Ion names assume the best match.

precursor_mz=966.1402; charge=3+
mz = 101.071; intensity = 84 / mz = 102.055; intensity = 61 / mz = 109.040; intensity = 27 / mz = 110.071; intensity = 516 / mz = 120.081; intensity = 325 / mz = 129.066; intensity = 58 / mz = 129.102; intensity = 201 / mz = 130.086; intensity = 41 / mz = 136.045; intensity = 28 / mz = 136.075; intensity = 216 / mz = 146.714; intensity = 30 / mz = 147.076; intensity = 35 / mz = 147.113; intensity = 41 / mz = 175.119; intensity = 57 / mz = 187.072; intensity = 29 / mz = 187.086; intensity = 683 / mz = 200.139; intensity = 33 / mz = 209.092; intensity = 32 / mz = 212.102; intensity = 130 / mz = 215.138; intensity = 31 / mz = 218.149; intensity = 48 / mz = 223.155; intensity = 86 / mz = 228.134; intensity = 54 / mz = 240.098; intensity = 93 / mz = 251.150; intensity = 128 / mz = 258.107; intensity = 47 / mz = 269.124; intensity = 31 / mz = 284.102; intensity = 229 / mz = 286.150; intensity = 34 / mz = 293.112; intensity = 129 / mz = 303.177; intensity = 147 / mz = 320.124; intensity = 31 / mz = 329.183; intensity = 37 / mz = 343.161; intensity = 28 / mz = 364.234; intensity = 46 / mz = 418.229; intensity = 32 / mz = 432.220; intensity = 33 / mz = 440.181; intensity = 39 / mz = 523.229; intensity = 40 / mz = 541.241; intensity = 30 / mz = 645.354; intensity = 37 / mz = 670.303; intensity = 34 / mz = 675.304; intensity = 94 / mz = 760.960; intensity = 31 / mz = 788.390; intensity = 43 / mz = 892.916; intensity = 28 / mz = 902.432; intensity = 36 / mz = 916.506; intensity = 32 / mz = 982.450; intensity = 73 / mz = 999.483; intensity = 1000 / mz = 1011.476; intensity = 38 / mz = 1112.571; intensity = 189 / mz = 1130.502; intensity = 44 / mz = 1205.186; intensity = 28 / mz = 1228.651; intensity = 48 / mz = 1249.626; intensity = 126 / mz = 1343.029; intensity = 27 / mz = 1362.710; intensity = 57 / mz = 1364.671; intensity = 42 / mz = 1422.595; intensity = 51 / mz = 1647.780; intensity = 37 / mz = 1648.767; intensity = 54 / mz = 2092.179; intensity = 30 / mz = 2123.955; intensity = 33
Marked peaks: [(175.12, "y1 +R"), (303.18, "y2 +Q"), (432.22, "y3 +E"), (675.30, "y5 +NE"), (788.39, "y6 +L"), (902.43, "y7 +N"), (999.48, "y8 +P"), (1112.57, "y9 +L"), (1249.63, "y10 +H"), (1362.71, "y11 +L"), (541.24, "b4"), (1647.78, "b13"), (892.92, "b14++ +H"), (286.15, "y2-NH3"), (523.23, "b4-H2O"), (200.14, "int NL-CO"), (212.10, "int PN"), (223.16, "int LH-CO"), (228.13, "int NL"), (240.10, "int EQ-H2O"), (251.15, "int LH"), (258.11, "int EQ"), (293.11, "int YE"), (364.23, "int ILH"), (440.18, "int FYE"), (101.07, "immonium Q"), (102.06, "immonium E"), (110.07, "immonium H"), (120.08, "immonium F"), (136.08, "immonium Y")]
Leading candidate: FNKEQQNAFYEILHLPNLNEEQR with a sodium ion in place of a proton (+21.982 Da); the site is not settled (90%)
From protein: Immunoglobulin G-binding protein A (spa, P38507); Measured neutral mass: 2895.399 Da

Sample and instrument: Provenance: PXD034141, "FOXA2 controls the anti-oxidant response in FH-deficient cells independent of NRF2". The analysed material came from Mus musculus. The protease here was trypsin. MS instrument: Q Exactive HF | fragmentation: HCD.